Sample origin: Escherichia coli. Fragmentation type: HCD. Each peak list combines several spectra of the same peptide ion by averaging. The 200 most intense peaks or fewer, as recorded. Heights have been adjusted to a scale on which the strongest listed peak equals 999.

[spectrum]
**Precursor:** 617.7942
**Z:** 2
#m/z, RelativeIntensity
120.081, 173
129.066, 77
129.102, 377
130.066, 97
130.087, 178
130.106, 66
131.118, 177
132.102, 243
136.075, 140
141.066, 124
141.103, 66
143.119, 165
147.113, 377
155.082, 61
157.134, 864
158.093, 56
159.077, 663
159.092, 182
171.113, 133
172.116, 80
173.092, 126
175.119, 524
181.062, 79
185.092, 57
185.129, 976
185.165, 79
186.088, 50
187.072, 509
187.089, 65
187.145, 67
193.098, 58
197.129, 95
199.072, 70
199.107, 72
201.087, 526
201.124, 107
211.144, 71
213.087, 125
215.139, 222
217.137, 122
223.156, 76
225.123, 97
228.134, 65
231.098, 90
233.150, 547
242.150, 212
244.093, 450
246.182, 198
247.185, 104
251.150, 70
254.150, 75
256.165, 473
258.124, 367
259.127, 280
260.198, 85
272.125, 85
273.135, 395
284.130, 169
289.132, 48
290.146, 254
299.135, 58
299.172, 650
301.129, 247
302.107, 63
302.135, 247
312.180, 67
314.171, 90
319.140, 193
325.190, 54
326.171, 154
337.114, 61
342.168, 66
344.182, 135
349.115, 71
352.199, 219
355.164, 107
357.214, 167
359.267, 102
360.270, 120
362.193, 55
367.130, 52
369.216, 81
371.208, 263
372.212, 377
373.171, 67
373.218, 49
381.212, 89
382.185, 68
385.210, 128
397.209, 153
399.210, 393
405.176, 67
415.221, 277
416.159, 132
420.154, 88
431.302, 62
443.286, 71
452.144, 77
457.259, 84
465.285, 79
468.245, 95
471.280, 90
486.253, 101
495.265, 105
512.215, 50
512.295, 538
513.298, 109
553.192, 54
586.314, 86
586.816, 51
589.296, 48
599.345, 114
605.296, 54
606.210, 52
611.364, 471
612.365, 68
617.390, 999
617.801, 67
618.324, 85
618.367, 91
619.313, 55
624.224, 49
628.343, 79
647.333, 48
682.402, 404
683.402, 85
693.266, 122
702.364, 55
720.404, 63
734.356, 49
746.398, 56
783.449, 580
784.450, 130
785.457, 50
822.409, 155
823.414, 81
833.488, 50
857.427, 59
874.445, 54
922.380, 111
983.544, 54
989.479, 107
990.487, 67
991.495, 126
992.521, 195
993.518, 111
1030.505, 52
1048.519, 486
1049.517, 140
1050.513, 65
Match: DAGY(no2)TAVISHR (99%)
Calculated mass: 1233.5738 Da; Protein match: Enolase (eno, P0A6P9); Order not shown by the fragments: D1-A2
Peak labels:
ion	m/z
imm(Y)	136.075
y1-NH3	158.093
a2	159.077
y1	175.119
b2	187.072
b3	244.093
y2	312.180
internal AGY(no2)	337.114
internal GY(no2)T-H2O	349.115
internal GY(no2)T	367.130
y3-NH3	382.185
y3	399.210
b4	452.144
y4-NH3	495.265
y4	512.295
y4 13C	513.298
b5	553.192
y5	611.364
y5 13C	612.365
p++	617.801
b6	624.224
y6	682.402
y6 13C	683.402
y7	783.449
y7 13C	784.450
y7 13C2	785.457
y8	991.495
y9-H2O	1030.505
y9	1048.519
y9 13C	1049.517
y9 13C2	1050.513